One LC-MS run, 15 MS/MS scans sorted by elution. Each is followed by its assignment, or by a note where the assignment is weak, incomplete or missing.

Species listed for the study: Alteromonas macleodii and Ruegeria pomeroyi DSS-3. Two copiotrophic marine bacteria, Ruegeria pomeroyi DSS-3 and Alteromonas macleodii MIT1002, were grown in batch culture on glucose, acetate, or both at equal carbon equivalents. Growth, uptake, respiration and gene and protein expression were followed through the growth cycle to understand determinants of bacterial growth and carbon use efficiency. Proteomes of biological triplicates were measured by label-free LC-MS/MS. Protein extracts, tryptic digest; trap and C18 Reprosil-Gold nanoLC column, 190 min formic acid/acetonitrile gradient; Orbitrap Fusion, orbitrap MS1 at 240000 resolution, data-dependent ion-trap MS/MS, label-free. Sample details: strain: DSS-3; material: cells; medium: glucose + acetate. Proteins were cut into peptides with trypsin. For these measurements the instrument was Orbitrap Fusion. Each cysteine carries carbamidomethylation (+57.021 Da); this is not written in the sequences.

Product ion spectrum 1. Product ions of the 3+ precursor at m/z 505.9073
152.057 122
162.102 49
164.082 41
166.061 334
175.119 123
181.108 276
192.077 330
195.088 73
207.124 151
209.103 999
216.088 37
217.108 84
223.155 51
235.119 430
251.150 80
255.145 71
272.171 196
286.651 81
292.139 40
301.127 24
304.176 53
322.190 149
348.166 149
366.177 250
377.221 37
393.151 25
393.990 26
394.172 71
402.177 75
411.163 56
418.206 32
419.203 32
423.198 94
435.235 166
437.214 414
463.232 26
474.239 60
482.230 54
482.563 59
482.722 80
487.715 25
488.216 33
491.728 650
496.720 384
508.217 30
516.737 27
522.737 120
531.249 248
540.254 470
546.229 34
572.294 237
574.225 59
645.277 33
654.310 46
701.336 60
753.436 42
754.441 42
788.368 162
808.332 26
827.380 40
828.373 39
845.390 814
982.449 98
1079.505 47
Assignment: AHLDPHGSEHYPR
Assignment confidence: 0.99
Not ruled out: none
Error: -0.9 ppm
From protein: coproporphyrinogen oxidase (hemF, Q5LMB0)
Location: 169-181
Residues whose order the peaks leave open: none
Peak labels: 175.119 is y1; 181.108 is a2; 195.088 is int. HG; 207.124 is int. PH-CO; 209.103 is b2; 223.155 is int. HL-CO; 235.119 is int. PH; 251.150 is int. HL; 255.145 is y2-NH3; 272.171 is y2; 286.651 is y4²⁺; 292.139 is int. PHG; 301.127 is int. HY; 304.176 is b3-H2O; 322.190 is b3; 366.177 is int. HLD; 411.163 is int. HGSE; 418.206 is y3-NH3; 419.203 is b4-H2O; 423.198 is y7²⁺; 435.235 is y3; 437.214 is b4; 463.232 is int. HLDP; 482.230 is y12³⁺; 482.563 is y12³⁺ isotope; 482.722 is y8-H2O²⁺; 491.728 is y8²⁺; 508.217 is int. PHGSE; 531.249 is y9-H2O²⁺; 540.254 is y9²⁺; 572.294 is y4; 645.277 is int. PHGSEH; 654.310 is y11²⁺; 701.336 is y5; 788.368 is y6; 827.380 is y7-H2O; 845.390 is y7; 982.449 is y8; 1079.505 is y9

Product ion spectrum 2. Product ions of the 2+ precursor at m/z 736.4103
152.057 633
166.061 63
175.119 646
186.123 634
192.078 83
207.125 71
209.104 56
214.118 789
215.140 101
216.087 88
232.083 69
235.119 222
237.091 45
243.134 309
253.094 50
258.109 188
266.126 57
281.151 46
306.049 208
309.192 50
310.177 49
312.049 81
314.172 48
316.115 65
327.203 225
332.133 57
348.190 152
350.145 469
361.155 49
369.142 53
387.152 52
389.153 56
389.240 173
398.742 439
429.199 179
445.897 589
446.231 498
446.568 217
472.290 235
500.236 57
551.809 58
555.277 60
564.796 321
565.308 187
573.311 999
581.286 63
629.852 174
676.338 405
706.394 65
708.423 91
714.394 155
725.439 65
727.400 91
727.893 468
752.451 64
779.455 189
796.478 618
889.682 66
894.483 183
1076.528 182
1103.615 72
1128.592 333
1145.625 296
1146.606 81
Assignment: NVLPHDAPRPVTR
Assignment confidence: 0.99
Not ruled out: none
Error: +0.3 ppm
From protein: Gentisate 1,2-dioxygenase (gtdA-1, Q5LM74)
Location: 33-45
Residues whose order the peaks leave open: N1-V2, P4-D6, P8-R9, P10-T12
Peak labels: 175.119 is y1; 186.123 is a2; 207.125 is int. PH-CO; 214.118 is b2; 235.119 is int. PH; 253.094 is int. HD; 309.192 is b3-H2O; 310.177 is b3-NH3; 327.203 is b3; 350.145 is int. PHD; 398.742 is y7²⁺; 472.290 is y4; 564.796 is y10-NH3²⁺; 573.311 is y10²⁺; 629.852 is y11²⁺; 676.338 is b6; 725.439 is y6; 727.400 is p-H2O²⁺; 727.893 is p-NH3²⁺; 779.455 is y7-NH3; 796.478 is y7; 894.483 is y8-NH3; 1128.592 is y10-NH3; 1145.625 is y10

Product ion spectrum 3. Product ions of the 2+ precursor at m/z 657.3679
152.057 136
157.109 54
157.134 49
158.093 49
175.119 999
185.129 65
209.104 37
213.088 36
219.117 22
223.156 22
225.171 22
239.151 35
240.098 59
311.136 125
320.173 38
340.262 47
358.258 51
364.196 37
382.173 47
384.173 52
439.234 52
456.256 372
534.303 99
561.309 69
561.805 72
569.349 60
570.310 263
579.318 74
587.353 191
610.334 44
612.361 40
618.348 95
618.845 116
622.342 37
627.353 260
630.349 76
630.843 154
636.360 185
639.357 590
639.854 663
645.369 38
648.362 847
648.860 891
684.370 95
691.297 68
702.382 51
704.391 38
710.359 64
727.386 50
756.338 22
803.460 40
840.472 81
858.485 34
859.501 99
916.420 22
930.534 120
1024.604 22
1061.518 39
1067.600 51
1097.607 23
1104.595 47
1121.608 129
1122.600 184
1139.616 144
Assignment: RLADRDLALDR
Assignment confidence: 0.99
Not ruled out: none
Error: +0.1 ppm
From protein: Glycine dehydrogenase (decarboxylating) (gcvP, Q5LLG8)
Location: 488-498
Residues whose order the peaks leave open: L2-D4, A8-L9
Peak labels: 157.109 is y1-H2O; 157.134 is int. LA-CO; 158.093 is y1-NH3; 175.119 is y1; 185.129 is int. LA; 364.196 is b6²⁺; 439.234 is b4-NH3; 456.256 is b4; 561.309 is b10-H2O²⁺; 561.805 is b10-NH3²⁺; 569.349 is y5-H2O; 570.310 is b10²⁺; 579.318 is y10²⁺; 587.353 is y5; 612.361 is b5; 648.362 is p-H2O²⁺; 648.860 is p-NH3²⁺; 684.370 is y6-H2O; 702.382 is y6; 710.359 is b6-NH3; 727.386 is b6; 840.472 is b7; 858.485 is y7; 1024.604 is b9; 1121.608 is b10-H2O; 1122.600 is b10-NH3; 1139.616 is b10

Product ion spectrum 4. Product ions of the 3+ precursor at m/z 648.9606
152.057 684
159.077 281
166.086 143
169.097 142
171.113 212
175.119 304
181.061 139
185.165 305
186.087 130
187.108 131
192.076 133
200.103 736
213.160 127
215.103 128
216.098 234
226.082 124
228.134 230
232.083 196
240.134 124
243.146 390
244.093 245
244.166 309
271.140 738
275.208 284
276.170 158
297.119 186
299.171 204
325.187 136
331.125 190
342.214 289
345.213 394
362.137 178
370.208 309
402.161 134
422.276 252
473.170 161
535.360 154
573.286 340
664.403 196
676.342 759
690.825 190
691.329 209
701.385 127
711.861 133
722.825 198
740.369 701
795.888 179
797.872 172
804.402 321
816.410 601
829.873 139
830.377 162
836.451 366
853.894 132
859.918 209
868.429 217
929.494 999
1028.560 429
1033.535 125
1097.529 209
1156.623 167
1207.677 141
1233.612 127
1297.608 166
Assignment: ASQDVM[Oxidation]AENM[Oxidation]GDELFKK
Assignment confidence: 0.90
Not ruled out: none
Error: -0.3 ppm
From protein: Bacterial extracellular solute-binding protein, family 7 (SPO2573, Q5LQB9)
Location: 313-329
Residues whose order the peaks leave open: A1-S2, A7-E8, N9-M10, G11-D12
Peak labels: 159.077 is b2; 275.208 is y2; 402.161 is b4; 422.276 is y3; 535.360 is y4; 664.403 is y5; 690.825 is y12-CH4SO²⁺; 691.329 is y12-CH4SO²⁺ isotope; 722.825 is y12²⁺; 797.872 is y14-CH4SO²⁺; 829.873 is y14²⁺; 830.377 is y14²⁺ isotope; 836.451 is y7; 1033.535 is y9-CH4SO; 1097.529 is y9; 1233.612 is y11-CH4SO; 1297.608 is y11

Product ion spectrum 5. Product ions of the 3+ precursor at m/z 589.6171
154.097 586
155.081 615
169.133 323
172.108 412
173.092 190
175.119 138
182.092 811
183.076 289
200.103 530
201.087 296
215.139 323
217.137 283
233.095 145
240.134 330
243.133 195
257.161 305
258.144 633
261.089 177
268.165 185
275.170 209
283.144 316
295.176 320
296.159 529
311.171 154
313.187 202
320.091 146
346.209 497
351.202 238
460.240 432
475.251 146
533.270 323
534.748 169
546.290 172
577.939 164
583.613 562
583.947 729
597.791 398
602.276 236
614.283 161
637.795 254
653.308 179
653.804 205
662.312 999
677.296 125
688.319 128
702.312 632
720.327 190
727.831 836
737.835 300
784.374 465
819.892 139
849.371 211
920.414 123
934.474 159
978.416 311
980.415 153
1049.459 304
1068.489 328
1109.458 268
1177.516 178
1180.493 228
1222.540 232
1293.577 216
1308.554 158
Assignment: QALMEEERAYAEAQK
Assignment confidence: 0.99
Not ruled out: none
Error: -0.6 ppm
From protein: Ribonuclease E (rne, Q5LS75)
Location: 87-101
Residues whose order the peaks leave open: E7-Y10, Q14-K15
Peak labels: 172.108 is a2; 173.092 is int. AE-CO; 182.092 is b2-H2O; 183.076 is b2-NH3; 200.103 is b2; 201.087 is int. AE; 233.095 is int. ME-CO; 257.161 is y2-H2O; 258.144 is y2-NH3; 261.089 is int. ME; 275.170 is y2; 295.176 is b3-H2O; 296.159 is b3-NH3; 313.187 is b3; 346.209 is y3; 475.251 is y4; 533.270 is y9²⁺; 546.290 is y5; 583.613 is p-H2O³⁺; 583.947 is p-NH3³⁺; 597.791 is y10²⁺; 602.276 is b10-H2O²⁺; 637.795 is b11-H2O²⁺; 653.308 is y11-H2O²⁺; 653.804 is y11-NH3²⁺; 662.312 is y11²⁺; 702.312 is b6; 727.831 is y12²⁺; 737.835 is b13-H2O²⁺; 784.374 is y13²⁺; 819.892 is y14²⁺

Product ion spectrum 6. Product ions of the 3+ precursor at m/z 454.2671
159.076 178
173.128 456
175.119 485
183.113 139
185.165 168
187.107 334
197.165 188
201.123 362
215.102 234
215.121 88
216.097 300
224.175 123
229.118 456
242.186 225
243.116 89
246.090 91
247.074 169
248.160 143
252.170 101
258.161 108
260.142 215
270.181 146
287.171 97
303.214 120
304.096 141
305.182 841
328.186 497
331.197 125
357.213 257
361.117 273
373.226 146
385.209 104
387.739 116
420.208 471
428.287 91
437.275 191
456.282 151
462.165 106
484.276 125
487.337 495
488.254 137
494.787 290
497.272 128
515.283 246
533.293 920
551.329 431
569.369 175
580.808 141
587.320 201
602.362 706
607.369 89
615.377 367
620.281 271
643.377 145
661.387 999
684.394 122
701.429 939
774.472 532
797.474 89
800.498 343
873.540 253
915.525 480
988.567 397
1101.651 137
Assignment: MKLDVIKLDGTK
Assignment confidence: 0.99
Not ruled out: none
Error: -0.1 ppm
From protein: Large ribosomal subunit protein uL4 (rplD, Q5LLU7)
Location: 1-12
Residues whose order the peaks leave open: T11-K12
Peak labels: 159.076 is int. GT; 187.107 is int. DV-CO; 215.102 is int. DV; 229.118 is int. LD; 242.186 is int. KL; 243.116 is b2-NH3; 248.160 is y2; 260.142 is b2; 287.171 is y3-H2O; 305.182 is y3; 328.186 is int. LDV; 331.197 is y6²⁺; 357.213 is int. KLD; 373.226 is b3; 387.739 is y7²⁺; 420.208 is y4; 437.275 is y8²⁺; 456.282 is int. KLDV; 488.254 is b4; 494.787 is y9²⁺; 515.283 is y5-H2O; 533.293 is y5; 551.329 is y10²⁺; 587.320 is b5; 615.377 is y11²⁺; 643.377 is y6-H2O; 661.387 is y6; 774.472 is y7; 873.540 is y8; 988.567 is y9; 1101.651 is y10
Looks chimeric with: VTGGMDVVDAIKR, 3+, precursor 454.25. Ions: 175.119 is y1; 201.123 is b2; 303.214 is y2; 487.337 is y4; 602.362 is y5; 701.429 is y6; 800.498 is y7; 915.525 is y8

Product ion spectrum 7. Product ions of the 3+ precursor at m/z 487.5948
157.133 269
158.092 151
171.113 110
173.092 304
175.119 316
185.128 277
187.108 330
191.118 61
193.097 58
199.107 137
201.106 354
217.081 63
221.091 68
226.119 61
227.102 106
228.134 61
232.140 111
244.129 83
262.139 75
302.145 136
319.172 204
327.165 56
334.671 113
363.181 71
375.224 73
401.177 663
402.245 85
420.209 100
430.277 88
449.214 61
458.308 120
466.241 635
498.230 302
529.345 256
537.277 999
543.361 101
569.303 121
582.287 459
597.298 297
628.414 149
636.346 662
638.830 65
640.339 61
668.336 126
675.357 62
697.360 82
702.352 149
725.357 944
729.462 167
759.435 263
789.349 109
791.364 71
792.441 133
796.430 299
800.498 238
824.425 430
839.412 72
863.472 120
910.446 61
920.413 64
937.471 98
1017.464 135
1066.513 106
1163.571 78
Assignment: LALPEAYRGDLDK
Assignment confidence: 0.90
Not ruled out: none
Error: -3.1 ppm
From protein: Non-ribosomal peptide synthase (SPO0849, Q5LV53)
Location: 1565-1577
Residues whose order the peaks leave open: L1-A2, A6-D10, D12-K13
Peak labels: 157.133 is a2; 185.128 is b2; 244.129 is y2-H2O; 262.139 is y2; 375.224 is y3; 582.287 is y10²⁺; 638.830 is y11²⁺; 937.471 is y8; 1066.513 is y9; 1163.571 is y10
Looks chimeric with: REDPVAGVVAFSGR, 3+, precursor 487.26. Ions: 175.119 is y1; 232.140 is y2; 319.172 is y3; 401.177 is b3; 466.241 is y4; 498.230 is b4; 537.277 is y5; 597.298 is b5; 636.346 is y6; 668.336 is b6; 725.357 is b7; 792.441 is y8; 824.425 is b8; 863.472 is y9

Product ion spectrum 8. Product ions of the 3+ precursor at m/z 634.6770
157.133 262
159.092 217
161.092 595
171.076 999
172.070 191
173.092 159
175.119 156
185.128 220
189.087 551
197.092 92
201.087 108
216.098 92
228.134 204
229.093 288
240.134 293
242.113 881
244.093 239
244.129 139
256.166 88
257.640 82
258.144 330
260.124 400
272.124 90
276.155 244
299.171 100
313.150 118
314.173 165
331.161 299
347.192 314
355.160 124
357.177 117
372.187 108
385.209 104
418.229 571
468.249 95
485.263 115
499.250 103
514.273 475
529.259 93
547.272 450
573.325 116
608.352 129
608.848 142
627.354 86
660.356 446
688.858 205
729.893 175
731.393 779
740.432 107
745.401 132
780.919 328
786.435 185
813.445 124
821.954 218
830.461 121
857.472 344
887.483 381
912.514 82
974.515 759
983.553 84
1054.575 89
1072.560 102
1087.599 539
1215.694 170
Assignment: STAALNEKLSGVALEAAEK
Assignment confidence: 0.99
Not ruled out: none
Error: -0.7 ppm
From protein: Phasin, PhaP (phaP, Q5LTW7)
Location: 31-49
Residues whose order the peaks leave open: S1-T2, N6-E7, E18-K19
Peak labels: 157.133 is int. AL-CO; 161.092 is a2; 171.076 is b2-H2O; 173.092 is int. TA; 185.128 is int. AL; 189.087 is b2; 201.087 is int. EA; 216.098 is int. NE-CO; 228.134 is int. LN; 242.113 is b3-H2O; 244.093 is int. NE; 244.129 is int. TAA; 256.166 is int. AAL; 258.144 is y2-H2O; 260.124 is b3; 272.124 is int. EAA; 276.155 is y2; 299.171 is int. ALN; 313.150 is b4-H2O; 314.173 is int. ALE; 331.161 is b4; 347.192 is y3; 357.177 is int. LNE; 372.187 is int. NEK; 385.209 is int. ALEA; 418.229 is y4; 529.259 is y5-H2O; 547.272 is y5; 608.352 is y12²⁺; 608.848 is y12²⁺ isotope; 660.356 is y6; 729.893 is y14²⁺; 731.393 is y7; 786.435 is y15²⁺; 821.954 is y16²⁺; 830.461 is y8; 857.472 is y17²⁺; 887.483 is y9; 974.515 is y10; 1072.560 is b11; 1087.599 is y11; 1215.694 is y12

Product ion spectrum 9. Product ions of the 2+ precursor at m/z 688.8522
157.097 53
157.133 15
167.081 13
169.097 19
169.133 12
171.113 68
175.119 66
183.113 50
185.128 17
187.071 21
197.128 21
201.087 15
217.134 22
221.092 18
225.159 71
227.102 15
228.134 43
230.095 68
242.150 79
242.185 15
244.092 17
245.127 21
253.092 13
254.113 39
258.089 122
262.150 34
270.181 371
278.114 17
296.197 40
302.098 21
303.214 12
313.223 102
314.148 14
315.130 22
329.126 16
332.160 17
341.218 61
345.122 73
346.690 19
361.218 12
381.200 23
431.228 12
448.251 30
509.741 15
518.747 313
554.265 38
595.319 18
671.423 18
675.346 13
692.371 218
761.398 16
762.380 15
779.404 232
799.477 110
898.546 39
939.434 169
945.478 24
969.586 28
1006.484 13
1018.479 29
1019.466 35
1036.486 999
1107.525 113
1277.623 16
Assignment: VGLAPCSPFSVSR
Assignment confidence: 0.99
Not ruled out: none
Error: -1.4 ppm
From protein: Hydroxydechloroatrazine ethylaminohydrolase, putative (SPO2957, Q5LP91)
Location: 197-209
Residues whose order the peaks leave open: none
Peak labels: 157.097 is b2; 157.133 is int. LA-CO; 169.097 is int. AP; 171.113 is int. GL; 175.119 is y1; 185.128 is int. LA; 230.095 is int. PC-CO; 242.150 is int. GLA; 242.185 is a3; 245.127 is y2-NH3; 258.089 is int. PC; 262.150 is y2; 270.181 is b3; 313.223 is a4; 314.148 is int. SPF-H2O; 329.126 is int. APC; 332.160 is int. SPF; 341.218 is b4; 345.122 is int. PCS; 346.690 is y6²⁺; 361.218 is y3; 381.200 is y7-H2O²⁺; 431.228 is y4-NH3; 448.251 is y4; 509.741 is y9-H2O²⁺; 518.747 is y9²⁺; 554.265 is y10²⁺; 595.319 is y5; 675.346 is y6-NH3; 692.371 is y6; 761.398 is y7-H2O; 762.380 is y7-NH3; 779.404 is y7; 939.434 is y8; 1018.479 is y9-H2O; 1019.466 is y9-NH3; 1036.486 is y9; 1107.525 is y10; 1277.623 is y12

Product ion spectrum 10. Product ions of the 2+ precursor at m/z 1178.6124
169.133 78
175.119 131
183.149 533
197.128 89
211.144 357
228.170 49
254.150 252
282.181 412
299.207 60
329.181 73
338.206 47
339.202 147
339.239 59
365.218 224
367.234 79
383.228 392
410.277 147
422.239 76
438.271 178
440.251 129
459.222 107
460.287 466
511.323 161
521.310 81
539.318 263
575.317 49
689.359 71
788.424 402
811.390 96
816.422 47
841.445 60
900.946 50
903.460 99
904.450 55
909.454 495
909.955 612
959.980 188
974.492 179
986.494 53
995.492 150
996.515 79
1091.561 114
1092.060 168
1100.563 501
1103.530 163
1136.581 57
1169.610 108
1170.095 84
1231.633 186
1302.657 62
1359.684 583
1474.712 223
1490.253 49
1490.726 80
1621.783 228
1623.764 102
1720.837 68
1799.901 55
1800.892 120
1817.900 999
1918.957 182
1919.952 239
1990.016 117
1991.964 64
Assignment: GVPIATPVFDGAKEADVNDALTR
Assignment confidence: 0.99
Not ruled out: none
Error: +1.4 ppm
From protein: DNA-directed RNA polymerase subunit beta (rpoB, Q5LMQ5)
Location: 1211-1233
Residues whose order the peaks leave open: G1-V2, A20-T22
Peak labels: 169.133 is int. VP-CO; 175.119 is y1; 183.149 is int. PI-CO; 197.128 is int. VP; 211.144 is int. PI; 254.150 is b3; 282.181 is int. PIA; 329.181 is int. AKE; 339.239 is a4; 367.234 is b4; 383.228 is int. PIAT; 410.277 is a5; 438.271 is b5; 459.222 is int. PVFD; 460.287 is y4; 511.323 is a6; 521.310 is b6-H2O; 539.318 is b6; 575.317 is y5; 689.359 is y6; 788.424 is y7; 811.390 is y15²⁺; 900.946 is y17-NH3²⁺; 903.460 is y8; 909.454 is y17²⁺; 909.955 is y17²⁺ isotope; 959.980 is y18²⁺; 974.492 is y9; 986.494 is y19-H2O²⁺; 995.492 is y19²⁺; 1091.561 is b22²⁺; 1092.060 is y21-NH3²⁺; 1100.563 is y21²⁺; 1103.530 is y10; 1169.610 is p-H2O²⁺; 1170.095 is p-NH3²⁺; 1231.633 is y11; 1302.657 is y12; 1359.684 is y13; 1474.712 is y14; 1621.783 is y15; 1720.837 is y16; 1799.901 is y17-H2O; 1800.892 is y17-NH3; 1817.900 is y17; 1918.957 is y18; 1919.952 is y18 isotope

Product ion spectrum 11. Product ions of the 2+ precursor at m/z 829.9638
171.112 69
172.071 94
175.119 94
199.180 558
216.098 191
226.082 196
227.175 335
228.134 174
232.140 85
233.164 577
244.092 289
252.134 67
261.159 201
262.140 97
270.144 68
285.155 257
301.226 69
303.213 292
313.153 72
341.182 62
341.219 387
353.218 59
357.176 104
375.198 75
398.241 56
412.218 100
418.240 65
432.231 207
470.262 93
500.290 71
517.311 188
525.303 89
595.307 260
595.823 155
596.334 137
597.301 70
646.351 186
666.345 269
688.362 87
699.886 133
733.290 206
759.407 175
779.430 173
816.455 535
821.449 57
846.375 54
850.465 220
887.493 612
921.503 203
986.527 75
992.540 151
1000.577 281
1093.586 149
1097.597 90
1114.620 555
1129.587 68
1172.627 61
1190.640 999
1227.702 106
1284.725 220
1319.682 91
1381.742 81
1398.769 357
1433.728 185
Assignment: FINGLNLAGIEVDRK
Assignment confidence: 0.99
Not ruled out: none
Error: -1.3 ppm
From protein: Large ribosomal subunit protein bL20 (rplT, Q5LMG5)
Location: 81-95
Residues whose order the peaks leave open: F1-I2, G9-I10, R14-K15
Peak labels: 233.164 is a2; 261.159 is b2; 285.155 is int. ING; 303.213 is y2; 341.219 is int. LNL; 375.198 is b3; 398.241 is int. INGL; 418.240 is y3; 517.311 is y4; 646.351 is y5; 699.886 is y13²⁺; 816.455 is y7; 821.449 is p-NH3²⁺; 887.493 is y8; 1000.577 is y9; 1097.597 is y10-NH3; 1114.620 is y10; 1227.702 is y11; 1284.725 is y12; 1381.742 is y13-NH3; 1398.769 is y13

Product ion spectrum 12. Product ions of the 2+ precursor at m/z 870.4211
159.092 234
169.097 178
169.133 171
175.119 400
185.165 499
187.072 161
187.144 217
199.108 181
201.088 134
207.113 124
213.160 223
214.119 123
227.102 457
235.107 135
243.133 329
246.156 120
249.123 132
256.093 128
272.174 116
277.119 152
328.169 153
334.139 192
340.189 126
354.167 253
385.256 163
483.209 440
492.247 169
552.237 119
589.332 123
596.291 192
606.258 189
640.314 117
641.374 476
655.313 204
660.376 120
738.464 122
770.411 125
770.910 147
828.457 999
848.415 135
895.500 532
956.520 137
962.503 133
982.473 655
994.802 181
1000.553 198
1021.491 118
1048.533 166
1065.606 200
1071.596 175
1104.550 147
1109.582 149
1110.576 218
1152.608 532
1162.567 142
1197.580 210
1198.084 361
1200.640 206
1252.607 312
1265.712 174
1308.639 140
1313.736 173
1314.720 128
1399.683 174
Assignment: GSEGSGLGLPMVYDMVK
Assignment confidence: 0.60
Not ruled out: none
Peak labels: 256.093 is b3-H2O; 492.247 is y4; 655.313 is y5; 982.473 is y8
Looks chimeric with: AAAGGFLSGLPGQLDLPR, 2+, precursor 870.48. Ions: 175.119 is y1; 214.119 is b3; 272.174 is y2; 385.256 is y3; 895.500 is y8; 1065.606 is y10

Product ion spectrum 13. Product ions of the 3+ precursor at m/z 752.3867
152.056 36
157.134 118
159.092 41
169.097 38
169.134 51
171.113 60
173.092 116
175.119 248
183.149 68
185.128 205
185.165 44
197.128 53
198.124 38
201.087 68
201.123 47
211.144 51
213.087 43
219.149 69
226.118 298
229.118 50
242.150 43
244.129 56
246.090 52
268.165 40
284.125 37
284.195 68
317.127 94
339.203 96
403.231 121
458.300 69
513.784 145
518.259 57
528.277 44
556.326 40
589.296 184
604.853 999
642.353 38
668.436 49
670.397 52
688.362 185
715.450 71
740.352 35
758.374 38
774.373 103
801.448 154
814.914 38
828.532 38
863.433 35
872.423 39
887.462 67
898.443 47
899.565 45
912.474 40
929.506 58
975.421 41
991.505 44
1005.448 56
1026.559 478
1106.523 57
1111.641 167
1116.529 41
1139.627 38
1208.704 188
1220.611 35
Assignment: TAAANVETASAELPQLVADIDR
Assignment confidence: 0.99
Not ruled out: none
Error: -2.6 ppm
From protein: Paraquat-inducible protein, putative (SPO1249, Q5LU11)
Location: 636-657
Residues whose order the peaks leave open: T1-A2, A4-V6, E7-T8, A9-E12, I20-D21
Peak labels: 173.092 is b2; 175.119 is y1; 226.118 is b3-H2O; 244.129 is b3; 284.195 is int. LVA; 339.203 is int. LPQ; 403.231 is y3; 513.784 is y9²⁺; 518.259 is y4; 528.277 is b6; 589.296 is y5; 688.362 is y6; 740.352 is b8-H2O; 758.374 is b8; 801.448 is y7; 912.474 is y8-NH3; 929.506 is y8; 1026.559 is y9; 1116.529 is b12

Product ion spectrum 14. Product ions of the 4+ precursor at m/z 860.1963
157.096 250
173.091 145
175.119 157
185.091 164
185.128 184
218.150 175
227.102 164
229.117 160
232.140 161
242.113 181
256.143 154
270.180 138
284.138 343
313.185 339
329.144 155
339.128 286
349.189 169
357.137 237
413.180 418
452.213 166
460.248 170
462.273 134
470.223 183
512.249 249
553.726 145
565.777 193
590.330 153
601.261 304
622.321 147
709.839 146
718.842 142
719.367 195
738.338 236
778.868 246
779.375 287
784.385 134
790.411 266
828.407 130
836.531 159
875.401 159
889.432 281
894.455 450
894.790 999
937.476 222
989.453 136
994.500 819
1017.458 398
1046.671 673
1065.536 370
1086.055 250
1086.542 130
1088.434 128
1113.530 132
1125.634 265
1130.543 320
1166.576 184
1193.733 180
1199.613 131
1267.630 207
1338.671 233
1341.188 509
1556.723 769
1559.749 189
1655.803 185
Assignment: GVIDGTTIPWEVTTALKVPELVENHTEFEGR
Assignment confidence: 0.90
Not ruled out: none
Error: +1.3 ppm
From protein: TRAP dicarboxylate transporter, DctP subunit (SPO3693, Q5LM71)
Location: 222-252
Residues whose order the peaks leave open: G1-V2, D4-I8, P9-W10, E11-K17, P19-E23, T26-E29
Peak labels: 157.096 is b2; 175.119 is y1; 232.140 is y2; 270.180 is b3; 413.180 is int. PWE; 512.249 is int. PWEV; 738.338 is y6; 778.868 is y13²⁺; 779.375 is y13²⁺ isotope; 828.407 is y14²⁺; 875.401 is y7; 894.455 is y23³⁺; 894.790 is y23³⁺ isotope; 989.453 is y8; 1199.613 is y21²⁺; 1341.188 is y23²⁺; 1556.723 is y13; 1655.803 is y14

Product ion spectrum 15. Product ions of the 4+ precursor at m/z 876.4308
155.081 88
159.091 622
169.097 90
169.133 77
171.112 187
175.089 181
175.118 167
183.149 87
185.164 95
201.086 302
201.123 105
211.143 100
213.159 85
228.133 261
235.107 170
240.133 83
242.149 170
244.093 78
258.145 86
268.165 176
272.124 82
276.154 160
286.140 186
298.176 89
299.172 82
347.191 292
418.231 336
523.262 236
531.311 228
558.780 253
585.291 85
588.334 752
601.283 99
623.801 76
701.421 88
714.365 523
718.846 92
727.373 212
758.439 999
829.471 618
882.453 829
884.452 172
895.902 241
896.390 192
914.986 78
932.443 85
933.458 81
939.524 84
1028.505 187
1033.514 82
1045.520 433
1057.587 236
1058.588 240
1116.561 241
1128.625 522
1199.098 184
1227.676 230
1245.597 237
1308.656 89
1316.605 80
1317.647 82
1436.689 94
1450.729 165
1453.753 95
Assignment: IPSISTDPAYAEACDQAADWLVADLAGIGIAAEK
Assignment confidence: 0.98
Not ruled out: none
Error: -0.9 ppm
From protein: Peptidase, M20/M25/M40 family (SPO2597, Q5LQ96)
Location: 27-60
Residues whose order the peaks leave open: I1-P2, I4-D7, P8-A9, A13-L21, D24-L25, E33-K34
Peak labels: 159.091 is imm(W); 169.097 is int. PA; 171.112 is int. VA; 183.149 is a2; 185.164 is int. LV-CO; 201.086 is int. AE; 201.123 is int. SI; 211.143 is b2; 213.159 is int. LV; 228.133 is int. GIG; 235.107 is int. AY; 242.149 is int. LAG; 244.093 is int. DQ; 258.145 is y2-H2O; 272.124 is int. AEA; 276.154 is y2; 286.140 is int. VAD; 298.176 is b3; 299.172 is int. AGIG; 347.191 is y3; 418.231 is y4; 531.311 is y5; 588.334 is y6; 601.283 is int. PSISTD; 701.421 is y7; 714.365 is b7; 758.439 is y8; 829.471 is y9; 882.453 is b9; 1045.520 is b10; 1057.587 is y11; 1058.588 is y11 isotope; 1116.561 is b11; 1128.625 is y12; 1227.676 is y13; 1245.597 is b12